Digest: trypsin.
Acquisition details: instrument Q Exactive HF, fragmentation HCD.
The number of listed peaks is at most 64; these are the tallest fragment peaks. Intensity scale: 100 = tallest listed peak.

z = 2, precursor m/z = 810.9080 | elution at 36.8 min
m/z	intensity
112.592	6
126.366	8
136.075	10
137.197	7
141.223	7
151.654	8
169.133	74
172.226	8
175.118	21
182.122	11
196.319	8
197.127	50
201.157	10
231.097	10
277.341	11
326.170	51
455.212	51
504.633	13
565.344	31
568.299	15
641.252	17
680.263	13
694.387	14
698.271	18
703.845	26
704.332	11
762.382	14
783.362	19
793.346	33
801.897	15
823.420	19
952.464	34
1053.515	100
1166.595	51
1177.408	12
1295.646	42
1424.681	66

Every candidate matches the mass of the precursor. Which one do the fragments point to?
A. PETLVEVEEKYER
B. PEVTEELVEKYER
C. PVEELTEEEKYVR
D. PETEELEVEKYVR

C (PVEELTEEEKYVR). The number of matched b and y ions is 3 for A, 5 for B, 14 for C and 4 for D.

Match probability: 99%
Peak labels: y1 = 175.118 | y4 = 565.344 | y5 = 694.387 | y6 = 823.420 | y7 = 952.464 | y8 = 1053.515 | y9 = 1166.595 | y10 = 1295.646 | y11 = 1424.681 | y12^2 = 762.382 | b2 = 197.127 | b3 = 326.170 | b4 = 455.212 | b5 = 568.299 | y11-H2O^2 = 703.845 | y11-NH3^2 = 704.332 | a2 = 169.133 | precursor-H2O^2 = 801.897 | internal-TE = 231.097 | Imm-Y = 136.075